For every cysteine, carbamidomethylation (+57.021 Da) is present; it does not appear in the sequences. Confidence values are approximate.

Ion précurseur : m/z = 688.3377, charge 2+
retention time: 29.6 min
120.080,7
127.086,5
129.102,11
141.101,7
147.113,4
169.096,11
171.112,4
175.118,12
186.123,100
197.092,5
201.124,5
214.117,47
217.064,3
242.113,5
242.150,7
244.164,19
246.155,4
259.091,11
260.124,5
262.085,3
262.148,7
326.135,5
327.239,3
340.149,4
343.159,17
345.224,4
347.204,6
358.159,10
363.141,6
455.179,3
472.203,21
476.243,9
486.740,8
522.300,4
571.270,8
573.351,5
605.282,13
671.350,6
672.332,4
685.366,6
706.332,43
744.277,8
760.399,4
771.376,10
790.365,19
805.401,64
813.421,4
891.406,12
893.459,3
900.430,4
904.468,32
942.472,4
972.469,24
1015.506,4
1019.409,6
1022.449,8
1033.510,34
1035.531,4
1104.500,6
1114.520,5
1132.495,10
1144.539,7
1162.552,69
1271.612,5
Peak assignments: y1 (175.118), y2 (246.155), y3 (347.204), y4 (476.243), y5 (605.282), y6 (706.332), y7 (805.401), y8 (904.468), y9 (1033.510), y10 (1162.552), b2 (214.117), b3 (343.159), b4 (472.203), b5 (571.270), b8 (900.430), y9-18 (1015.506), y10-18 (1144.539), b2-17 (197.092), b3-17 (326.135), b4-17 (455.179), a2 (186.123), int. VT (201.124), int. EE (259.091), int. VEE-18 (340.149), int. VEE (358.159)
Matches:
#1 NVEEVVTEETAR	almost certain, 99%
PTMs: none
Formula: C56H94N16O24
Error: -1.3 ppm
Intensity explained: 66%
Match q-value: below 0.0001

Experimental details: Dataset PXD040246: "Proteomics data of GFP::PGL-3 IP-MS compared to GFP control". The sample under study is from Caenorhabditis elegans. Sample conditions: material: embryos; treatment: heat stress (26 °C); extract: GFP-Trap immunoprecipitation. Digestion of the proteins employed trypsin. Data were collected with HCD fragmentation on Orbitrap Exploris 480.